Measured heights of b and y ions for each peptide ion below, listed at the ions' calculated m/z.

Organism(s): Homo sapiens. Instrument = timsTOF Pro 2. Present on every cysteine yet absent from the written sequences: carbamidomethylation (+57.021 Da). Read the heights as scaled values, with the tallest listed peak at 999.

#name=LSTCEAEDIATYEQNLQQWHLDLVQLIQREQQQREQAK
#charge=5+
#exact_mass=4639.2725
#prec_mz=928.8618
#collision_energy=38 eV
(462.202 728) = b4
(591.244 465) = b5
(662.281 999) = b6
(791.324 550) = b7
(887.469 271) = y7
(906.351 690) = b8
(1015.528 875) = y8
(1019.435 635) = b9
(1090.472 511) = b10
(1191.520 550) = b11

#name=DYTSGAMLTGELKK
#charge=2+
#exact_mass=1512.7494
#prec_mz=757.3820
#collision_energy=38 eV
(275.208 491) = y2
(279.098 284) = b2
(380.145 254) = b3
(388.292 362) = y3
(517.334 77) = y4
(524.199 465) = b5
(574.356 491) = y5
(595.236 289) = b6
(675.404 228) = y6
(726.276 999) = b7
(788.488 624) = y7
(919.528 319) = y8
(940.408 383) = b9
(990.565 383) = y9
(1047.587 655) = y10
(1134.619 319) = y11
(1235.666 443) = y12

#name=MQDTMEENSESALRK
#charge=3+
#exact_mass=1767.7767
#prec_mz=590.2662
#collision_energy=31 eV
(395.725 999) = y7^2
(416.298 441) = y3
(452.746 748) = y8^2
(487.335 346) = y4
(517.267 515) = y9^2
(574.367 385) = y5
(581.789 398) = y10^2
(607.221 398) = b5
(647.309 372) = y11^2
(697.833 579) = y12^2
(703.410 290) = y6
(736.264 199) = b6
(755.346 156) = y13^2
(790.442 640) = y7
(819.375 523) = y14^2
(865.307 238) = b7
(904.485 112) = y8
(1033.527 303) = y9
(1162.570 303) = y10

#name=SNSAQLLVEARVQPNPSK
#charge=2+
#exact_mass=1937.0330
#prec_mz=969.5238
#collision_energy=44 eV
(542.293 880) = y5
(601.294 650) = b6
(670.352 373) = y6
(714.378 824) = b7
(769.420 563) = y7
(813.446 999) = b8
(925.521 721) = y8
(942.489 753) = b9
(1013.526 500) = b10
(1125.601 484) = y10
(1337.754 833) = y12
(1450.838 507) = y13

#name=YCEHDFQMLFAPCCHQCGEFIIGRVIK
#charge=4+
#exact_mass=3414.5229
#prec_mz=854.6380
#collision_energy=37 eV
(556.202 999) = b8^2
(705.230 198) = b5
(721.797 405) = b11^2
(980.357 240) = b7
(987.479 738) = y16^2
(1022.997 367) = y17^2
(1096.532 329) = y18^2
(1111.397 198) = b8
(1153.074 421) = y19^2
(1224.481 287) = b9
(1371.550 249) = b10

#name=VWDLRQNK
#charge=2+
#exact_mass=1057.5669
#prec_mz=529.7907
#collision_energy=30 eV
(286.155 322) = b2
(401.182 630) = b3
(545.315 261) = y4
(658.399 590) = y5
(670.367 241) = b5
(773.426 999) = y6
(798.426 288) = b6
(912.469 375) = b7
(959.506 852) = y7

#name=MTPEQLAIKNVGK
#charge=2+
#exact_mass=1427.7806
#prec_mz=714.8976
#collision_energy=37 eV
(417.246 803) = y4
(545.341 676) = y5
(658.425 450) = y6
(700.333 793) = b6
(729.462 490) = y7
(771.371 930) = b7
(842.546 500) = y8
(884.455 392) = b8
(970.604 754) = y9
(1126.593 343) = b10
(1196.700 999) = y11

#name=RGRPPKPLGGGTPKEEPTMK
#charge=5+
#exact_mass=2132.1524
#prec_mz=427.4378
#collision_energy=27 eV
(214.130 434) = b2
(278.153 624) = y2
(346.719 803) = b6^2
(379.201 315) = y3
(480.299 999) = b9^2
(587.844 630) = b12^2
(734.339 410) = y6
(829.460 648) = b16^2